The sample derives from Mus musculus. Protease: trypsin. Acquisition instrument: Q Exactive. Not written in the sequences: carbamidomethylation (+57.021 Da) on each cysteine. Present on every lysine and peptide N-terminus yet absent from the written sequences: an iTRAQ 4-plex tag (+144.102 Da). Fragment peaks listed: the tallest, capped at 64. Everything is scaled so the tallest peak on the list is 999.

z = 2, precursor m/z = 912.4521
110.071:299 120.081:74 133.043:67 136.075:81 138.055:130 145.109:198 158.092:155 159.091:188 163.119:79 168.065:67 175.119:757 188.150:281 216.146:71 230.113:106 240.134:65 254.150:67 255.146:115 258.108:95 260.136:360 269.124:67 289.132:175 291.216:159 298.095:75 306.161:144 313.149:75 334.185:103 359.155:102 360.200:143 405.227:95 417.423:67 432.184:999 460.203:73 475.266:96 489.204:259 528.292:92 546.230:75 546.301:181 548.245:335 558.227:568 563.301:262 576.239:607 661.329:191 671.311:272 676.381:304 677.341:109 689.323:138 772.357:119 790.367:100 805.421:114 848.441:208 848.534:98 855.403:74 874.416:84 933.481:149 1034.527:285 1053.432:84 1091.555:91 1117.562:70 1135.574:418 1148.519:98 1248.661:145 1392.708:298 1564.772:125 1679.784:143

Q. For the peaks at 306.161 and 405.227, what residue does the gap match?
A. The distance between the peaks is 99.066, which fits the residue mass of valine (V), 99.068.

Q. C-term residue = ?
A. It is arginine (R).

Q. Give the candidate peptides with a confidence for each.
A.
  DGDGSITTQELGTVMR | 99%

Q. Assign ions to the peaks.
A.
ion	m/z
b3	432.184
y1	175.119
b5	576.239
b5-H2O	558.227
y10	1135.574
b1	260.136
a5	548.245
y6	676.381
y13	1392.708
y9	1034.527
b6-H2O	671.311
y5	563.301
b4	489.204
cleaved tag	145.109
a6	661.329
y2-NH3	289.132
y1-NH3	158.092
y8	933.481
y11	1248.661
y2	306.161
b6	689.323
y15	1564.772
b7-H2O	772.357
y7	805.421
int(TQ)	230.113
int(TQE)	359.155
b7	790.367
b10	1148.519
int(QE)	258.108
y3	405.227
int(TTQE)	460.203
y10-H2O	1117.562

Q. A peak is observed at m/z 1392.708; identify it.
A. For m/z 1392.708, the assignment is y13: the last 13 residues (GSITTQELGTVMR), charge 1+.

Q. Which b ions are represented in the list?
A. b1, b3, b4, b5, b6, b7 and b10.